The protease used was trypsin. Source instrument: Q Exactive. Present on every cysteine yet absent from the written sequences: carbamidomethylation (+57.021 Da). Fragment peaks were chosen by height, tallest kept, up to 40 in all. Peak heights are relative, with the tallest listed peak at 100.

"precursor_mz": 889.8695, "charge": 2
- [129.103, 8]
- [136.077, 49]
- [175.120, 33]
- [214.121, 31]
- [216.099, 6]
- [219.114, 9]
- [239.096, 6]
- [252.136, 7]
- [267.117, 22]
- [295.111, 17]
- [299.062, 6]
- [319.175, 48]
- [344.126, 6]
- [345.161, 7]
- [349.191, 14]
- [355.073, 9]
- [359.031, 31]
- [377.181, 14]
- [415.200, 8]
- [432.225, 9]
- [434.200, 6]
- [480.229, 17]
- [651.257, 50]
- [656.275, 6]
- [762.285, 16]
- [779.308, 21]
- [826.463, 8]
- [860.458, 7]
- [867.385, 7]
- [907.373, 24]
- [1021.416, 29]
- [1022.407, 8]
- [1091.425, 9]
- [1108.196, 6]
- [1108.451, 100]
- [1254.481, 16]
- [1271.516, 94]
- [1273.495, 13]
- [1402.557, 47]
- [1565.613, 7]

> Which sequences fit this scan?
{"GGVYMYSNQQGCDGSR": "high, 99%"}

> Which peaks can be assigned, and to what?
136.077 -> imm(Y), 175.120 -> y1, 214.121 -> b3, 267.117 -> internal-YM-CO, 295.111 -> internal-YM, 319.175 -> y3, 349.191 -> a4, 377.181 -> b4, 434.200 -> y4, 651.257 -> y6, 762.285 -> y7-NH3, 779.308 -> y7, 907.373 -> y8, 1021.416 -> y9, 1091.425 -> y10-NH3, 1108.451 -> y10, 1254.481 -> y11-NH3, 1271.516 -> y11, 1402.557 -> y12, 1565.613 -> y13

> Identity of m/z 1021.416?
For m/z 1021.416, the assignment is y9: the last 9 residues (NQQGCDGSR), charge 1+.

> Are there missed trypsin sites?
None were missed.